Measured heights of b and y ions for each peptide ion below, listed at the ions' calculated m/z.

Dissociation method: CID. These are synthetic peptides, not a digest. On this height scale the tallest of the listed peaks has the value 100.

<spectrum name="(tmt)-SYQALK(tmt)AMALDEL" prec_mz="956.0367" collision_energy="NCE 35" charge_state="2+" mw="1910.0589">
<peaks>
  <ion mz="317.202" intensity="2.0" annotation="b1"/>
  <ion mz="480.266" intensity="3.0" annotation="b2"/>
  <ion mz="560.293" intensity="1.0" annotation="y5"/>
  <ion mz="575.355" intensity="16.0" annotation="b6 2+"/>
  <ion mz="608.324" intensity="7.0" annotation="b3"/>
  <ion mz="610.874" intensity="27.0" annotation="b7 2+"/>
  <ion mz="676.394" intensity="39.0" annotation="b8 2+"/>
  <ion mz="679.361" intensity="8.0" annotation="b4"/>
  <ion mz="691.333" intensity="2.0" annotation="y6"/>
  <ion mz="711.913" intensity="49.0" annotation="b9 2+"/>
  <ion mz="762.370" intensity="1.0" annotation="y7"/>
  <ion mz="768.455" intensity="19.0" annotation="b10 2+"/>
  <ion mz="792.445" intensity="10.0" annotation="b5"/>
  <ion mz="797.939" intensity="4.0" annotation="y12 2+"/>
  <ion mz="825.968" intensity="100.0" annotation="b11 2+"/>
  <ion mz="890.489" intensity="79.0" annotation="b12 2+"/>
  <ion mz="1119.628" intensity="7.0" annotation="y8"/>
  <ion mz="1149.703" intensity="7.0" annotation="b6"/>
  <ion mz="1220.740" intensity="4.0" annotation="b7"/>
  <ion mz="1232.712" intensity="4.0" annotation="y9"/>
  <ion mz="1303.749" intensity="5.0" annotation="y10"/>
  <ion mz="1351.781" intensity="3.0" annotation="b8"/>
  <ion mz="1422.818" intensity="3.0" annotation="b9"/>
  <ion mz="1431.808" intensity="1.0" annotation="y11"/>
  <ion mz="1594.871" intensity="2.0" annotation="y12"/>
</peaks>
</spectrum>

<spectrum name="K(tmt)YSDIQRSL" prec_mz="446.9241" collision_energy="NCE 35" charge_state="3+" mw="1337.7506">
<peaks>
  <ion mz="132.102" intensity="2.0" annotation="y1"/>
  <ion mz="219.134" intensity="6.0" annotation="y2"/>
  <ion mz="252.150" intensity="7.0" annotation="y4 2+"/>
  <ion mz="261.168" intensity="3.0" annotation="b2 2+"/>
  <ion mz="304.684" intensity="9.0" annotation="b3 2+"/>
  <ion mz="308.692" intensity="24.0" annotation="y5 2+"/>
  <ion mz="362.197" intensity="16.0" annotation="b4 2+"/>
  <ion mz="366.206" intensity="19.0" annotation="y6 2+"/>
  <ion mz="375.235" intensity="26.0" annotation="y3"/>
  <ion mz="409.722" intensity="58.0" annotation="y7 2+"/>
  <ion mz="418.739" intensity="76.0" annotation="b5 2+"/>
  <ion mz="482.769" intensity="28.0" annotation="b6 2+"/>
  <ion mz="491.254" intensity="1.0" annotation="y8 2+"/>
  <ion mz="503.294" intensity="100.0" annotation="y4"/>
  <ion mz="521.328" intensity="71.0" annotation="b2"/>
  <ion mz="560.819" intensity="20.0" annotation="b7 2+"/>
  <ion mz="604.335" intensity="32.0" annotation="b8 2+"/>
  <ion mz="608.361" intensity="13.0" annotation="b3"/>
  <ion mz="616.378" intensity="15.0" annotation="y5"/>
  <ion mz="723.387" intensity="22.0" annotation="b4"/>
  <ion mz="731.405" intensity="10.0" annotation="y6"/>
  <ion mz="818.437" intensity="4.0" annotation="y7"/>
  <ion mz="836.472" intensity="3.0" annotation="b5"/>
</peaks>
</spectrum>

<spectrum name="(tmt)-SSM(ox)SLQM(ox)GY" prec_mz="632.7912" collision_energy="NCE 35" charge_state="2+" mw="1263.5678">
<peaks>
  <ion mz="239.103" intensity="3.0" annotation="y2"/>
  <ion mz="317.202" intensity="1.0" annotation="b1"/>
  <ion mz="386.138" intensity="23.0" annotation="y3"/>
  <ion mz="404.234" intensity="1.0" annotation="b2"/>
  <ion mz="514.197" intensity="100.0" annotation="y4"/>
  <ion mz="551.270" intensity="17.0" annotation="b3"/>
  <ion mz="714.313" intensity="6.0" annotation="y6"/>
  <ion mz="751.386" intensity="31.0" annotation="b5"/>
  <ion mz="861.348" intensity="2.0" annotation="y7"/>
  <ion mz="879.444" intensity="36.0" annotation="b6"/>
  <ion mz="1026.480" intensity="6.0" annotation="b7"/>
  <ion mz="1083.501" intensity="3.0" annotation="b8"/>
</peaks>
</spectrum>